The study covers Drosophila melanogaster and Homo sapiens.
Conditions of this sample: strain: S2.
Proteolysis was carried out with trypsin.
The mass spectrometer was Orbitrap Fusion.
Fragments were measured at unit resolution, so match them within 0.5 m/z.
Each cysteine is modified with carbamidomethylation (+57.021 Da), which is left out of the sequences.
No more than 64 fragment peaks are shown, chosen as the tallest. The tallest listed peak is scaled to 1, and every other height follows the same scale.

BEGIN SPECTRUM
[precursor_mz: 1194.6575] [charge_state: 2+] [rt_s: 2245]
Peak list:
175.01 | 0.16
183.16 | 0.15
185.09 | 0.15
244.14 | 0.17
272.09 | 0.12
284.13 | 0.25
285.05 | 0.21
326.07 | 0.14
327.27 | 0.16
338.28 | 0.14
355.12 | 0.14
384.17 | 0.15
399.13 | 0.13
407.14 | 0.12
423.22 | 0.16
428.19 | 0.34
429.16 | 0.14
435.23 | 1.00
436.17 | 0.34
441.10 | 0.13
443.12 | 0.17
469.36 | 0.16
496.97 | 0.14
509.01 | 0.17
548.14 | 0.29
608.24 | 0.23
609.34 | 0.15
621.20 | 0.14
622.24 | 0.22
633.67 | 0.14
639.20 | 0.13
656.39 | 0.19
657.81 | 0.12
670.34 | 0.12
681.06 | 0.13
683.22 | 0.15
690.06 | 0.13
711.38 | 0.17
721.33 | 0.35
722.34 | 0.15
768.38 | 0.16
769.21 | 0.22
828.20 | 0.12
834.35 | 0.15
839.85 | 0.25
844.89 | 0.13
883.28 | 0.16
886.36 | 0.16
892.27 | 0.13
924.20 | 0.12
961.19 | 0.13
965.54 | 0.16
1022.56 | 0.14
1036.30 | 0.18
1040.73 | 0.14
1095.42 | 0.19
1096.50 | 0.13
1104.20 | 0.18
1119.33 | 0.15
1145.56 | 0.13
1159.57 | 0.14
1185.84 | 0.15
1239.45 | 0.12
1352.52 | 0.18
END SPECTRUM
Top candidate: GLLALGNVINALGSGQAAGYIPYR - 99%
Elemental formula: C108H174N30O31; Monoisotopic mass: 2387.2961 Da; Bond coverage: 14 of 23; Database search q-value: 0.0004; Protein match: EG:BACR25B3.9 protein (Klp3A, Q9XZ29); Neutral mass: 2387.300 Da; Residues the ladder does not order: G1-L3, G6-N7, V8-N10, G13-S14, G15-A18
Fragment ions: 175.01 y1, 284.13 b3, 327.27 a4, 338.28 y2, 355.12 b4, 435.23 y3, 436.17 y3 M+1, 548.14 y4, 621.20 b7-H2O, 622.24 b7-NH3, 639.20 b7, 711.38 y5, 721.33 b8-NH3, 722.34 b8-NH3 M+1, 768.38 y6, 834.35 b9-NH3, 961.19 y19++, 965.54 b10, 1036.30 b11, 1095.42 y10, 1096.50 y10 M+1, 1185.84 p-H2O++, 1239.45 y12, 1352.52 y13